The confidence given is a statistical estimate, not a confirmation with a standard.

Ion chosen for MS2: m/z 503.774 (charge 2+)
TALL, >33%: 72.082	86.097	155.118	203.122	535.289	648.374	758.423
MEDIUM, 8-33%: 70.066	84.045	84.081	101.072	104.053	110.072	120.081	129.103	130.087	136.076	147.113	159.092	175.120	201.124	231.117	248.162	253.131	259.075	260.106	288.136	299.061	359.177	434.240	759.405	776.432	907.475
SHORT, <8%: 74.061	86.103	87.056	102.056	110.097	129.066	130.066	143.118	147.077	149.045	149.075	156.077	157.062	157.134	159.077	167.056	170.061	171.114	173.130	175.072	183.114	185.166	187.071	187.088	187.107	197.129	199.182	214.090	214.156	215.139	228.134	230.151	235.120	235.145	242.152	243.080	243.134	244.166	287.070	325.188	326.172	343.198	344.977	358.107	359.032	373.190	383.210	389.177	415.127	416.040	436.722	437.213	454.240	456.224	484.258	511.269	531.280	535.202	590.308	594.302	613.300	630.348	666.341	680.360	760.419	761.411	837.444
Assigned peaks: 147.113 is y1, 248.162 is y2, 434.240 is y3, 535.289 is y4, 648.374 is y5, 776.432 is y6, 907.475 is y7, 454.240 is y7++, 231.117 is b2, 359.177 is b3, 129.103 is y1-H2O, 130.087 is y1-NH3, 230.151 is y2-H2O, 758.423 is y6-H2O, 759.405 is y6-NH3, 203.122 is a2, 197.129 is int LT-H2O, 214.156 is int QL-CO, 215.139 is int LT, 242.152 is int QL, 260.106 is int MQ, 288.136 is int TW, 325.188 is int QLT-H2O, 343.198 is int QLT, 373.190 is int MQL, 72.082 is immonium V, 74.061 is immonium T, 84.045 is immonium Q-NH3, 84.081 is immonium K-NH3, 86.097 is immonium L/I, 101.072 is immonium Q, 104.053 is immonium M, 159.092 is immonium W
Call: VMQLTWTK
P(correct): 99%
Other candidates: none in contention
Mods: none | Matched intensity: 64% | Bond coverage: 7 of 7 | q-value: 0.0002 | Source protein: DJ-1/PfpI domain-containing protein (SMACR_00892, A0A8S8ZPG9) | Position in protein: 274-281 | Species: Sordaria macrospora

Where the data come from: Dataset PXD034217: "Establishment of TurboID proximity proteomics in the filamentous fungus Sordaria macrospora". Source organism: Sordaria macrospora. Protein cleavage by trypsin. Mass spectrometer used: Q Exactive HF. Charge deconvolution was applied to those fragments whose charge was readable.